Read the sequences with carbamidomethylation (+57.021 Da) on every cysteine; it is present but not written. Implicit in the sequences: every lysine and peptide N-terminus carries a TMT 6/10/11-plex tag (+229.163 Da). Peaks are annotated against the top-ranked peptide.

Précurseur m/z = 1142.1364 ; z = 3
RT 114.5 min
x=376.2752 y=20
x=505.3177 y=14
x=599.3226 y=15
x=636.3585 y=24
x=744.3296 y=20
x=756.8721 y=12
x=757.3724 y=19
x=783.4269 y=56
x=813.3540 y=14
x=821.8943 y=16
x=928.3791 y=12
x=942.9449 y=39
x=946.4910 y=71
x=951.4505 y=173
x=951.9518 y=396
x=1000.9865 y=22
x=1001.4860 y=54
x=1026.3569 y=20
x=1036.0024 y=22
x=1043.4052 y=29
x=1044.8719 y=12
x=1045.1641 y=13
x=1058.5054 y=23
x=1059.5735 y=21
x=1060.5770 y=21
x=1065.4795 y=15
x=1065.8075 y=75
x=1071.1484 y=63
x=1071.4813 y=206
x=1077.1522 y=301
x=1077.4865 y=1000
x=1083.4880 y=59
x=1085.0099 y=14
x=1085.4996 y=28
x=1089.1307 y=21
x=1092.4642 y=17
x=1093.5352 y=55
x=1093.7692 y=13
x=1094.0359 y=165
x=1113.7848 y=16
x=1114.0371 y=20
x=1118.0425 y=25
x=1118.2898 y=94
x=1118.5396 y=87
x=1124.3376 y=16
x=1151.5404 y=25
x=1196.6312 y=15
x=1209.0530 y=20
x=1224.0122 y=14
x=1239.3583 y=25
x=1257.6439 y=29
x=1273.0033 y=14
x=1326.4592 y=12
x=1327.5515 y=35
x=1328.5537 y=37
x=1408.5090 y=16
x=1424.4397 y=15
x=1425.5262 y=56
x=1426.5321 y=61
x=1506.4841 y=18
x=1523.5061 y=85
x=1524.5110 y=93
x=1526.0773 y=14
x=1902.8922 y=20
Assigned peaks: 376.2752 -> y1 +K; 505.3177 -> y2 +E; 636.3585 -> y3 +M; 783.4269 -> y4 +F; 946.4910 -> y5 +Y; 1059.5735 -> y6 +L; 1196.6312 -> y7 +H; 756.8721 -> y10²⁺ +NSD; 951.4505 -> y13²⁺ +PYE; 1000.9865 -> y14²⁺ +V; 1124.3376 -> b7; 1239.3583 -> b8 +D; 1424.4397 -> b10 +AN; 1523.5061 -> b11 +V; 942.9449 -> y13-NH3²⁺; 1085.0099 -> y16-NH3²⁺; 744.3296 -> b5-H3PO4; 1026.3569 -> b7-H3PO4; 1326.4592 -> b10-H3PO4; 1425.5262 -> b11-H3PO4; 1506.4841 -> b11-NH3; 757.3724 -> y10²⁺ M+1; 1060.5770 -> y6 M+1; 1426.5321 -> b11-H3PO4 M+1; 1524.5110 -> b11 M+1
Top candidate: NCNGS[Phospho]S[Phospho]DDANVPYENSDHLYFMEK
Match probability: 0.99
Calculated mass: 3423.3868 Da; Mass error: +0.2 ppm; Matched intensity: 23%; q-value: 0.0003; Taxon: Plasmodium falciparum; Measured neutral mass: 3423.387 Da; Stretches of unproven order: N1-D7, A9-N10, P12-E14, N15-D17

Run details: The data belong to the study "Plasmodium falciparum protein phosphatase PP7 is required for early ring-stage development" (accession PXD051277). The biological source of the sample is Plasmodium falciparum 3D7. Sample conditions: strain: 3D7 DiCre PP7-HA:loxP; material: schizonts (saponin-lysed parasite pellet); medium: RPMI 1640 with Albumax II in human erythrocytes; extract: SMOAC phosphopeptide enrichment, basic reversed-phase fractionation; tmt channels: vehicle (DMSO) vs rapamycin-induced PP7 disruption, 5 each; fraction: fraction 4. Proteins were proteolysed with trypsin. MS2 spectra: CID, acquired on Orbitrap Eclipse.